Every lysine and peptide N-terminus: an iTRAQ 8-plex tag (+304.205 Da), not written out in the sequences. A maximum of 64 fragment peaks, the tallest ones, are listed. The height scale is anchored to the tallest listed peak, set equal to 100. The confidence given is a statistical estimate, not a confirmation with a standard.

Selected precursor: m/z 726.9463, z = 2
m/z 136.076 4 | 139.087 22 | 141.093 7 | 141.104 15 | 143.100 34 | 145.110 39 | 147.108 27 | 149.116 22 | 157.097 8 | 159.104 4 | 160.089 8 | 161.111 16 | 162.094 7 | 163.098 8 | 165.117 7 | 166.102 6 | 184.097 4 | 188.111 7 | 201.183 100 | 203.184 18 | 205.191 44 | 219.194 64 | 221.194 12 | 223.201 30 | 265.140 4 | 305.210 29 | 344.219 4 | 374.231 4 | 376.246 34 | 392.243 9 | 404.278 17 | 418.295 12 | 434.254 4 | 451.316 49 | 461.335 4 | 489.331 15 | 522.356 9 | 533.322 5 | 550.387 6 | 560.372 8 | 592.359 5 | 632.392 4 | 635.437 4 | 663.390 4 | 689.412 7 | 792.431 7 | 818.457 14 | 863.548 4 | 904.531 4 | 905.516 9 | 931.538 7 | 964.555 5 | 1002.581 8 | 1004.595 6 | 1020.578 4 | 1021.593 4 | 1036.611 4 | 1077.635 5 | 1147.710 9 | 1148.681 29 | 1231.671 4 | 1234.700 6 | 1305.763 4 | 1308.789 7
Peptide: ALAEEIAK, 99%
Modified residues: only the fixed ones
Molecular formula: C51[13C]14H113N15[15N]2O19
Theoretical neutral mass: 1451.8809 Da
Intensity explained: 23%
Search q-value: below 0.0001
Precursor neutral mass: 1451.878 Da
Order not fixed by the main ion series: none
Ions assigned: 305.210 [tag ion], 374.231 [y4-NH3^2], 376.246 [b1], 451.316 [y1], 461.335 [a2], 489.331 [b2], 522.356 [y2], 560.372 [b3], 635.437 [y3], 689.412 [b4], 818.457 [b5], 931.538 [b6], 964.555 [y6], 1002.581 [b7], 1077.635 [y7]

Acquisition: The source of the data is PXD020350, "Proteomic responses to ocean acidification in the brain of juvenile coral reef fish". Sample source (organism): Acanthochromis polyacanthus. Conditions of this sample: material: whole brain; time: juvenile, 5 weeks old; extract: protein, tryptic peptides, SCX fractionated; mixed channels: control and elevated CO2 (short-term, long-term, inter-generational) for sensitive and tolerant parental phenotypes. Proteolysis was carried out with trypsin. Which instrument? Q Exactive HF.